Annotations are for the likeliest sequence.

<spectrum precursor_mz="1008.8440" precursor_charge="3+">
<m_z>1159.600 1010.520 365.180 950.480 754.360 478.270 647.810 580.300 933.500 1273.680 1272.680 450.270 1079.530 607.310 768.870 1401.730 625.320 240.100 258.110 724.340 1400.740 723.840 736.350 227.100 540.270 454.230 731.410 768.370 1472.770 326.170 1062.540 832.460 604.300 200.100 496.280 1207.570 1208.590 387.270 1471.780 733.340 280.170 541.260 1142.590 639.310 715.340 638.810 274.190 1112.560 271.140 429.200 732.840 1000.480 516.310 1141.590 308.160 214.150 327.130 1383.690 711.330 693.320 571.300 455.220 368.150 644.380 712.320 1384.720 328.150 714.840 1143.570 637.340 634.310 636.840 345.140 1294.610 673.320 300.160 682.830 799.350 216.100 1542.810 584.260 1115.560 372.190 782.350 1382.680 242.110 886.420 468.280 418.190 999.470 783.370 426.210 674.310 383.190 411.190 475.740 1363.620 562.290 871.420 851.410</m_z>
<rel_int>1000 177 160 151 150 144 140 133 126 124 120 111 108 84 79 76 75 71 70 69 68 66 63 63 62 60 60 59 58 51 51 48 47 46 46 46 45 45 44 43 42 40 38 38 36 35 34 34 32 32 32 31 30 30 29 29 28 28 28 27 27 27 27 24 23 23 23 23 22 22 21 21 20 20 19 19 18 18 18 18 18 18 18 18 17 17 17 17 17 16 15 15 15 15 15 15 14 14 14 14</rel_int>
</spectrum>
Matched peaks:
mz,ion
227.10,b2
258.11,internal-EQ
271.14,internal-AAQ
274.19,y2
308.16,b3-H2O
326.17,b3
327.13,internal-EQS-H2O
328.15,internal-PET
345.14,internal-EQS
365.18,b4-H2O
372.19,internal-TAAQ
383.19,b4
387.27,y3
418.19,internal-TTSQ
429.20,internal-GLEE
454.23,internal-PVEQ
468.28,a5
478.27,b5-H2O
496.28,b5
516.31,y4
541.26,internal-PVEQS
571.30,y10-H2O²⁺
580.30,y10²⁺
607.31,b6-H2O
625.32,b6
636.84,y11²⁺
637.34,y11²⁺ M+1
644.38,y5
731.41,y6
736.35,b7-H2O
754.36,b7
832.46,y7
851.41,b8
933.50,y8
950.48,b9
1062.54,y9
1079.53,b10
1141.59,y10-H2O
1142.59,y10-NH3
1159.60,y10
1207.57,b11
1272.68,y11
1273.68,y11 M+1
1294.61,b12
1363.62,b13-H2O
1383.69,y12-NH3
1400.74,y12
1471.78,y13
1542.81,y14
Sequences that fit:
* EPVGLEEPVEQSSTAAQLPETTSQELVR [99%]
PTMs: none | Intensity explained: 65% | Cleavages seen: 24 of 27 | Source protein: Scaffold attachment factor B1 (Safb, O88453) | Neutral mass: 3023.510 Da | Order taken from the database: E1-P2, S13-T14, V27-R28

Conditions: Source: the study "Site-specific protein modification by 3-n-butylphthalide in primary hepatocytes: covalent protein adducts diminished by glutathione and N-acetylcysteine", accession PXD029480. The specimen is from Rattus norvegicus. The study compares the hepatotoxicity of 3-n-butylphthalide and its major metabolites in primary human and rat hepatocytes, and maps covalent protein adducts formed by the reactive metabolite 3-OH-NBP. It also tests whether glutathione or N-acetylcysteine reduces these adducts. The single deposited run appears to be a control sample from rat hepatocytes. Primary rat hepatocyte proteins digested and analysed by LC-MS/MS on a Q Exactive HF-X to identify 3-OH-NBP-modified Cys, Lys and Ser sites. Peptides were produced with trypsin as the protease. Instrument: Q Exactive HF-X.